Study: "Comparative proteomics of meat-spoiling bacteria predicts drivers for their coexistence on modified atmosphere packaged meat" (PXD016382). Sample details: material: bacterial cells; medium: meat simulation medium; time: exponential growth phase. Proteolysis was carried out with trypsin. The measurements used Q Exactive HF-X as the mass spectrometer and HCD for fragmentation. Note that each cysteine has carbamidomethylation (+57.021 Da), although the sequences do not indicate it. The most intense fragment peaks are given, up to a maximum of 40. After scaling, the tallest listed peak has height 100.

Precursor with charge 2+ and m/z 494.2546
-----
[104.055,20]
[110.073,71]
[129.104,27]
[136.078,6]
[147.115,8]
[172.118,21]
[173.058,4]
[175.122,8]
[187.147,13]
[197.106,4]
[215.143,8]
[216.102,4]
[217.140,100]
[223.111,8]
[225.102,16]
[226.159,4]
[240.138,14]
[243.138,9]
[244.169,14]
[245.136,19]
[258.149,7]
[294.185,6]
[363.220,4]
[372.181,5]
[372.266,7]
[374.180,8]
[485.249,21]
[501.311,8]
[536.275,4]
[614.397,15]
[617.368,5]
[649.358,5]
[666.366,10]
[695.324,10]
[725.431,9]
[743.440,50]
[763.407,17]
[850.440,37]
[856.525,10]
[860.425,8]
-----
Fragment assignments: 110.073 imm H | 850.440 y7 | 485.249 precursor-H2O^2 | 104.055 imm M | 763.407 y6 | 225.102 b2 | 175.122 y1 | 649.358 y5 | 536.275 y4 | 197.106 a2
Sequences that fit:
#1 HSNLMVMR, 0.99
Modifications: none
Error: +15.8 ppm
Share of listed intensity explained: 33%
Cleavages seen: 5 of 7
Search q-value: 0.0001
Protein's organism: Brochothrix thermosphacta
Neutral mass: 986.495 Da